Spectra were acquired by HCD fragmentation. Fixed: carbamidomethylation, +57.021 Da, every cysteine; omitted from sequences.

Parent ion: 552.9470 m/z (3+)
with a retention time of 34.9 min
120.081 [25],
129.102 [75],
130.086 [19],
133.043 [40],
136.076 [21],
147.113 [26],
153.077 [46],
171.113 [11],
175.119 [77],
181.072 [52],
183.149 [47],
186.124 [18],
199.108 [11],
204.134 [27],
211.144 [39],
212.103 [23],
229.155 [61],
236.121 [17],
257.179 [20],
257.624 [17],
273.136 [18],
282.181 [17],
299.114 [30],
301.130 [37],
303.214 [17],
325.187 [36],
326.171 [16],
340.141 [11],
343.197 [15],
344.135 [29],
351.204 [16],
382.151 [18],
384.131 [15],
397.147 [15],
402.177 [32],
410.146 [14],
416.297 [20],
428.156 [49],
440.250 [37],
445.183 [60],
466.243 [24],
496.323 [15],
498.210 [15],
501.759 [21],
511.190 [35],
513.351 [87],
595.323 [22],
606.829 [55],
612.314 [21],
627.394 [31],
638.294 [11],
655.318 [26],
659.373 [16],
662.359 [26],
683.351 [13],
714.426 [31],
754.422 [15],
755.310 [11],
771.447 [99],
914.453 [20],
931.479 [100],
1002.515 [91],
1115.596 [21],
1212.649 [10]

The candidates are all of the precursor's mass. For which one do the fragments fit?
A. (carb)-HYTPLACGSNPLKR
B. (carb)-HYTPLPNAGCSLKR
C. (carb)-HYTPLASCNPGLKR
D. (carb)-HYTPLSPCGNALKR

A fits best.

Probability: 0.99
Marked peaks:
* 931.479 = y8
* 771.447 = y7
* 1002.515 = y9
* 513.351 = y4
* 175.119 = y1
* 445.183 = b3
* 606.829 = y11²⁺
* 181.072 = b1
* 183.149 = internal-PL-CO
* 153.077 = a1
* 133.043 = C(cam) immonium
* 211.144 = internal-PL
* 325.187 = internal-NPL
* 402.177 = internal-LACG
* 714.426 = y6
* 627.394 = y5
* 344.135 = b2
* 655.318 = b5
* 466.243 = y8²⁺
* 212.103 = internal-NP
* 136.076 = Y immonium
* 501.759 = y9²⁺
* 1115.596 = y10
* 914.453 = y8-NH3
* 416.297 = y3
* 257.179 = y4²⁺
* 303.214 = y2
* 282.181 = internal-PLA
* 496.323 = y4-NH3
* 754.422 = y7-NH3
* 171.113 = internal-TP-CO
* 199.108 = internal-TP
* 1212.649 = y11